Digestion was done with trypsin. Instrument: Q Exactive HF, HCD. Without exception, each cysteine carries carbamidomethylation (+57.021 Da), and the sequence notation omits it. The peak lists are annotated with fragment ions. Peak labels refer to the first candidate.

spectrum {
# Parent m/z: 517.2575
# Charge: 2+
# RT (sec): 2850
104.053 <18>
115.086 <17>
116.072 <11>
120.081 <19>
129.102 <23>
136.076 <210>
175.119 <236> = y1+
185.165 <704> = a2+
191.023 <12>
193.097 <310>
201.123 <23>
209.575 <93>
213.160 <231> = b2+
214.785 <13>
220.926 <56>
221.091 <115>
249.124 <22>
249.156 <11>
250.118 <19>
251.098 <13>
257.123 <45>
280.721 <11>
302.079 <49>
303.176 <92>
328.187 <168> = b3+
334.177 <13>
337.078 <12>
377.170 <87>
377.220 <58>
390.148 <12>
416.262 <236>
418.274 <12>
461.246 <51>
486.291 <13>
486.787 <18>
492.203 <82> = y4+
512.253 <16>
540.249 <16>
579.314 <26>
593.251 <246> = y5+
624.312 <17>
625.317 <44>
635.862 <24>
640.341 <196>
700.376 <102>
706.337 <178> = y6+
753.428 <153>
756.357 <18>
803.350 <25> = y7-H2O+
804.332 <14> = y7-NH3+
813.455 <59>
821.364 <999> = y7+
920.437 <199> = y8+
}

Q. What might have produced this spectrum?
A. IVDLTDSDR - 90%